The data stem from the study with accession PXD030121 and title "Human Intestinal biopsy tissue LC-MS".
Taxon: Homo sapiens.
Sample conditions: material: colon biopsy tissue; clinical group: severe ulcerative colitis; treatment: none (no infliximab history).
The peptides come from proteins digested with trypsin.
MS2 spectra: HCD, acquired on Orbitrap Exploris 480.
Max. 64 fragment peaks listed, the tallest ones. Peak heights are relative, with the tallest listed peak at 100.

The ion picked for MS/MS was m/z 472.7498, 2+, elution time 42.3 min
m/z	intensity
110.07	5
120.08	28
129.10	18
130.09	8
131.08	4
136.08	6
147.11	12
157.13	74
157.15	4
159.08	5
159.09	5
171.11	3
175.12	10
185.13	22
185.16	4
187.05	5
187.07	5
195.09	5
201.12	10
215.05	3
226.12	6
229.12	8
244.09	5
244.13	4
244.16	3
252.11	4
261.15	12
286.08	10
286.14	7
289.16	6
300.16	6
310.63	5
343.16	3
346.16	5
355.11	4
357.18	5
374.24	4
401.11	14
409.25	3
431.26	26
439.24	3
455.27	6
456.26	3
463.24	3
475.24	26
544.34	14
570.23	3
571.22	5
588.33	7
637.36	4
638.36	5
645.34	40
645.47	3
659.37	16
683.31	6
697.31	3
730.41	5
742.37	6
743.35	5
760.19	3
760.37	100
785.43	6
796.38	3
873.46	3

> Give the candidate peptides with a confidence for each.
1. ALDGLWNR | confident, 99%

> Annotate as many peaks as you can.
175.12 (y1); 289.16 (y2); 475.24 (y3); 588.33 (y4); 645.34 (y5); 760.37 (y6); 873.46 (y7); 185.13 (b2); 300.16 (b3); 357.18 (b4); 742.37 (y6-H2O); 743.35 (y6-NH3); 157.13 (a2); 171.11 (int GL); 201.12 (int LD-CO); 229.12 (int LD); 286.14 (int LDG); 159.09 (immonium W)

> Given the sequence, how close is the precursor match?
From the calculated m/z, 472.7511, an error of -2.7 ppm follows.